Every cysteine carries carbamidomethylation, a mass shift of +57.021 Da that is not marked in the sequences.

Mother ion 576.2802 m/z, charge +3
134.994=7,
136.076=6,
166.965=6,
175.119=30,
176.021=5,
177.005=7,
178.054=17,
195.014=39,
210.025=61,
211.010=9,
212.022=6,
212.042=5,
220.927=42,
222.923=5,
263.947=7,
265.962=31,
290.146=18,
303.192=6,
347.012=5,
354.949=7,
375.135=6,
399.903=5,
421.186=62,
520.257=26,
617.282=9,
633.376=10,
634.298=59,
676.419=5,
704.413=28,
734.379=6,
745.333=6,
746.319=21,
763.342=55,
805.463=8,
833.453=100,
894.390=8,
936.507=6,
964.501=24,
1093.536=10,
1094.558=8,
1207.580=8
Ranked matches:
  VLRTYAEMENVMDR, secure, 99%
Modifications: none; Explained intensity: 62%; Bonds covered: 9 of 13; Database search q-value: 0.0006; Measured neutral mass: 1725.819 Da; Order taken from the database: V1-Y5
Marked peaks:
134.994=7 [n/a],
136.076=6 [imm(Y)],
166.965=6 [n/a],
175.119=30 [y1+],
176.021=5 [n/a],
177.005=7 [n/a],
178.054=17 [n/a],
195.014=39 [n/a],
210.025=61 [n/a],
211.010=9 [n/a],
212.022=6 [n/a],
212.042=5 [n/a],
220.927=42 [n/a],
222.923=5 [n/a],
263.947=7 [n/a],
265.962=31 [n/a],
290.146=18 [y2+],
303.192=6 [n/a],
347.012=5 [n/a],
354.949=7 [n/a],
375.135=6 [int. MEN],
399.903=5 [n/a],
421.186=62 [y3+],
520.257=26 [y4+],
617.282=9 [n/a],
633.376=10 [b5+],
634.298=59 [y5+],
676.419=5 [a6+],
704.413=28 [b6+],
734.379=6 [n/a],
745.333=6 [y6-H2O+],
746.319=21 [y6-NH3+],
763.342=55 [y6+],
805.463=8 [a7+],
833.453=100 [b7+],
894.390=8 [y7+],
936.507=6 [n/a],
964.501=24 [b8+],
1093.536=10 [b9+],
1094.558=8 [n/a],
1207.580=8 [b10+]

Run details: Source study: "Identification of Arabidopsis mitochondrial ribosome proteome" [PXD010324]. The sample originates from Arabidopsis thaliana. Recorded for this sample: material: purified mitochondria from flowers; dose: 100 mM KCl. The enzyme used for digestion was trypsin. Instrument = Q Exactive.